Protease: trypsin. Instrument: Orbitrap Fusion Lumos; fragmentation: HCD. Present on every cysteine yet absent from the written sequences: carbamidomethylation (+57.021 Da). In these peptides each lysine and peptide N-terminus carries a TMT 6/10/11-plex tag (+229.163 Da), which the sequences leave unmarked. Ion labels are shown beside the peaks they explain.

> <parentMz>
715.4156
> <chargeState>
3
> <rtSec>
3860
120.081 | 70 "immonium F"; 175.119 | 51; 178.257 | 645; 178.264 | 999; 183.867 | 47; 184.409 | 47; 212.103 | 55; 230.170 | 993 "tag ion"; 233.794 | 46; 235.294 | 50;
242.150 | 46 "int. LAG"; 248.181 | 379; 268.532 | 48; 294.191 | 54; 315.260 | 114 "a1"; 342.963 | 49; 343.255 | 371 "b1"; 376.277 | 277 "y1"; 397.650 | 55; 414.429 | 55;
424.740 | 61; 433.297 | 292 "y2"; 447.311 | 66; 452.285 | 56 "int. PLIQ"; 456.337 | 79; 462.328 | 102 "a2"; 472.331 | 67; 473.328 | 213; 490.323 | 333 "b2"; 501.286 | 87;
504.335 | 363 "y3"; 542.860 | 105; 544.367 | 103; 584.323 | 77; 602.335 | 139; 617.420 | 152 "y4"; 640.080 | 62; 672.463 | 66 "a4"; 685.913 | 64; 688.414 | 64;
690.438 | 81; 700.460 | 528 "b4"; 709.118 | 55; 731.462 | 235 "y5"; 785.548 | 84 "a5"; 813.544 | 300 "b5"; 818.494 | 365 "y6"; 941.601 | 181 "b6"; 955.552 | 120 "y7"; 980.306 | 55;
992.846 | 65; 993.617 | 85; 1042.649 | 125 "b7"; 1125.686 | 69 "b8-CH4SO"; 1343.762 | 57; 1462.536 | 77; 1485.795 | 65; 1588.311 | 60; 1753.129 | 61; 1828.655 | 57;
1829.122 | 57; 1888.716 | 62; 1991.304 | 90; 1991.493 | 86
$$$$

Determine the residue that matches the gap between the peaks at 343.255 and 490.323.
A difference of 147.068 is observed; it matches phenylalanine (F), residue mass 147.068.

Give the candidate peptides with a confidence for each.
LFPLIQTM[+15.9949]HSNLAGK [near certain, 99%]

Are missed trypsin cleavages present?
No.

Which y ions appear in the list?
y1, y2, y3, y4, y5, y6 and y7.

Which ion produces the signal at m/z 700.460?
m/z 700.460 represents b4, namely the first 4 residues (LFPL), charge 1+.